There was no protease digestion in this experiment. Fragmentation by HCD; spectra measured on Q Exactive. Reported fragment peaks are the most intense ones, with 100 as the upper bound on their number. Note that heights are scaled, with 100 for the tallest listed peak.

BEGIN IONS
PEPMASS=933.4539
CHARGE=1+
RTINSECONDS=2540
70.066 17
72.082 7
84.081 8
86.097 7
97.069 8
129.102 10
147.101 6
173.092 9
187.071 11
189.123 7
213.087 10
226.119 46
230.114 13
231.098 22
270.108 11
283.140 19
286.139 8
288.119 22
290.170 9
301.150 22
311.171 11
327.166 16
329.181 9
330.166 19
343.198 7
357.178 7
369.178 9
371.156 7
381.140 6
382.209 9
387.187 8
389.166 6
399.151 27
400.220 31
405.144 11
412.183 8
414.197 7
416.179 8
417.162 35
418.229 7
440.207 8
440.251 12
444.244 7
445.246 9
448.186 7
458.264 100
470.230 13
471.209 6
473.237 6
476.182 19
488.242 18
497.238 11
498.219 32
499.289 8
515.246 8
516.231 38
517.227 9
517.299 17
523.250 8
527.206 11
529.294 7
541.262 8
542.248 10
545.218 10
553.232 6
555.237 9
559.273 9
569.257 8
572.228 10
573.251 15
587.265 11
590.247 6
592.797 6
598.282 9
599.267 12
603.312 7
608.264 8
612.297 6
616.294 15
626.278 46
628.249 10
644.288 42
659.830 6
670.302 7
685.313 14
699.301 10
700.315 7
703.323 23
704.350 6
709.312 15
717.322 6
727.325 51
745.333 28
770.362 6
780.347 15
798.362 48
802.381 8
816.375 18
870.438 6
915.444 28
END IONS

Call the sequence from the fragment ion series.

From precursor m/z 933.4539 and charge 1+, the neutral mass comes to 932.447 Da.

The y-ion series, read from the C-terminus, with a start of 19.018 (water plus a proton):
y2 189.123: +170.105 = perhaps A + V, or G + L/I (order unknown)
y3 290.170: +101.047 = T
y(n) 418.229: +128.059 = perhaps Q, or A + G (order unknown)
y(n) 517.299: +99.070 = V
Going from the last y ion to the whole peptide (MH+): 416.15 = an unresolved gap

Reading the b ions from the N-terminus, with a proton (1.007) as the start:
b(n) 187.071: +186.064 = perhaps W, or A + D, or E + G (order unknown)
b(n) 288.119: +101.048 = T
b(n) 417.162: +129.043 = E
b(n) 516.231: +99.069 = V
b(n) 573.251: +57.020 = G
b(n) 644.288: +71.037 = A
b(n) 745.333: +101.045 = T
b(n) 816.375: +71.042 = A
Last b ion to whole peptide (MH+, less water): 99.07 = V

These singly charged ions give only part of the sequence: {186.064}TEVGATAV.

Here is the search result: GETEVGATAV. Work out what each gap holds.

- GE: calculated 186.064, observed 186.064
Peptide mass: 932.445 Da (calculated).

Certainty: 99%
Peaks accounted for: 72.082 [Imm-V], 187.071 [b2], 189.123 [y2], 230.114 [internal GAT], 286.139 [internal EVG], 288.119 [b3], 290.170 [y3], 301.150 [internal GATA], 329.181 [internal VGAT], 330.166 [internal TEV], 343.198 [y4-H2O], 357.178 [internal EVGA], 387.187 [internal TEVG], 389.166 [a4], 400.220 [y5-H2O], 417.162 [b4], 418.229 [y5], 498.219 [b5-H2O], 499.289 [y6-H2O], 516.231 [b5], 517.299 [y6], 555.237 [b6-H2O], 573.251 [b6], 616.294 [a7], 626.278 [b7-H2O], 644.288 [b7], 727.325 [b8-H2O], 745.333 [b8], 798.362 [b9-H2O], 816.375 [b9], 915.444 [precursor-H2O]